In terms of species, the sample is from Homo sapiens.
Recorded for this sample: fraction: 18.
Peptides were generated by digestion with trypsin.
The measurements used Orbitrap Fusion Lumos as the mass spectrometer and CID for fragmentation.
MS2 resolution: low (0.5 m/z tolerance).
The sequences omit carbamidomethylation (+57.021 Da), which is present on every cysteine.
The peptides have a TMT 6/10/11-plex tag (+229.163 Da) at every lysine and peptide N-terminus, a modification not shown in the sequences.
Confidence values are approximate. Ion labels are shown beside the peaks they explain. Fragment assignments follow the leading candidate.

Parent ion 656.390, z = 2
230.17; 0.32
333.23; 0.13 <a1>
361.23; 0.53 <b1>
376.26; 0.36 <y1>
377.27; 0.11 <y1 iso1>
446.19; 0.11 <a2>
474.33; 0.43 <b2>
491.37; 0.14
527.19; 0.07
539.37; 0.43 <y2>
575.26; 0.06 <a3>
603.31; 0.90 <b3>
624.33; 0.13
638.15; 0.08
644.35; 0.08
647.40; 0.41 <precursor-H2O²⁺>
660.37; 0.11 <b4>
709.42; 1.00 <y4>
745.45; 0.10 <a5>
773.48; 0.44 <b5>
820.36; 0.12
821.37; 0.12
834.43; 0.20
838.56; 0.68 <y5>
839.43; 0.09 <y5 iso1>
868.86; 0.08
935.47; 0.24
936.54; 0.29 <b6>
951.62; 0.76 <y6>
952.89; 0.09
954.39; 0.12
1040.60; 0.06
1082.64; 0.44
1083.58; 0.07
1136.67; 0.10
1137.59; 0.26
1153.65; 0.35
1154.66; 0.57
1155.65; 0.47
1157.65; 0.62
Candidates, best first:
1. MIEGLYK (99%)
PTMs: only the fixed ones; Share of listed intensity explained: 60%; Backbone bonds with an ion: 6 of 6; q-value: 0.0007; Protein: Calmodulin-regulated spectrin-associated protein 2 (CAMSAP2, Q08AD1); Residues: 1437-1443; Observed mass: 1310.765 Da; Order not shown by the fragments: none